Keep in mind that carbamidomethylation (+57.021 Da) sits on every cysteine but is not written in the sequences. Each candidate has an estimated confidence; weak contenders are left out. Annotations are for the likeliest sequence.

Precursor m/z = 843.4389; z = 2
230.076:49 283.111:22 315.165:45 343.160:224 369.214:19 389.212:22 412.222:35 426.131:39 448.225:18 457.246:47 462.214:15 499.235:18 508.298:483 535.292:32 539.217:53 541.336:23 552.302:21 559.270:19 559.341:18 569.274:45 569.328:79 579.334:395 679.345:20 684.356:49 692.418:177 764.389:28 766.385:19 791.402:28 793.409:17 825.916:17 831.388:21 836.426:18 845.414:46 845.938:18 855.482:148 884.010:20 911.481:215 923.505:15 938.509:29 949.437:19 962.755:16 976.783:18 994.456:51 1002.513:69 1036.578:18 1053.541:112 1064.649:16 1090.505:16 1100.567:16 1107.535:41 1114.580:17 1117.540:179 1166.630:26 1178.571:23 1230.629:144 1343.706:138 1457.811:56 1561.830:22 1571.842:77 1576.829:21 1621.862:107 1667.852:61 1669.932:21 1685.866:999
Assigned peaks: 508.298 y4, 579.334 y5, 692.418 y6, 855.482 y7, 1002.513 y8, 1117.540 y9, 559.270 y9++, 1230.629 y10, 1343.706 y11, 230.076 b2, 343.160 b3, 569.328 b5, 684.356 b6, 831.388 b7, 994.456 b8, 1107.535 b9, 1178.571 b10, 1053.541 y9-CH4SO, 1166.630 y10-CH4SO, 552.302 b5-NH3, 1090.505 b9-NH3, 1114.580 b10-CH4SO, 315.165 a3, 541.336 a5, 1685.866 parent, 426.131 int. DM(ox)Y, 539.217 int. LDM(ox)Y
Rank 1: DNLLLDM(ox)YLAPHVR, probability 0.99
Modifications: oxidation on M7
Chemical formula: C75H120N20O22S
Theoretical neutral mass: 1684.8607 Da
Share of listed intensity explained: 74%
Cleavages seen: 9 of 13
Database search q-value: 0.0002
Source protein: COP9 signalosome complex subunit 1 (Gps1, Q99LD4)
Location: 330-343
Protein's organism: Mus musculus
Observed mass: 1684.863 Da
Order not fixed by the main ion series: D1-N2, P11-R14

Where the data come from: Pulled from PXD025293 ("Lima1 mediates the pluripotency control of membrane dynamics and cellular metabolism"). The sample analysed here came from Mus musculus. The sample: treatment: proximity-dependent biotinylation of Lima1 interactors; extract: anti-biotin antibody enrichment of biotinylated peptides. Digestion protease: trypsin. Note that the instrument was timsTOF Pro. Fragment peaks have been charge-reduced to 1+ wherever their charge could be determined.